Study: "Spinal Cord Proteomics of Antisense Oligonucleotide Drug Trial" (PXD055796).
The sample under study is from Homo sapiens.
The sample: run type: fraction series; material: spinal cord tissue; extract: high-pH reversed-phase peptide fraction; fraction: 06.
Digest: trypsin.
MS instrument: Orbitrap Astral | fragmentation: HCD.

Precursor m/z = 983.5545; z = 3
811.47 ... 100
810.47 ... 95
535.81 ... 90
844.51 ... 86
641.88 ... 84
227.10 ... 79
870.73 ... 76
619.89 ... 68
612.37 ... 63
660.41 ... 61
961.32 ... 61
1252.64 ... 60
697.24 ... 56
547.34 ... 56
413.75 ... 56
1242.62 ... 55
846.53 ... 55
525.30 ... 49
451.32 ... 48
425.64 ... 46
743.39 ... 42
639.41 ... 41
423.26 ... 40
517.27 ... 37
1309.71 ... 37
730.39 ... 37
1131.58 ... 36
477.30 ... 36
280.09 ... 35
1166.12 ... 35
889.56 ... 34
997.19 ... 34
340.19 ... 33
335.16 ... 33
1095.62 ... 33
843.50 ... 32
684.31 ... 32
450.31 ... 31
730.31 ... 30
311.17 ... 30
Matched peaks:
* 451.32 = y1
* 547.34 = b2
* 810.47 = y4
* 811.47 = y4 iso1
* 844.51 = b5
Peptide candidates:
* [TMTpro]-IEPLSPELVAAASAVADSLPFDK[TMTpro] (prob. 60%)
* something unlisted (prob. 40%)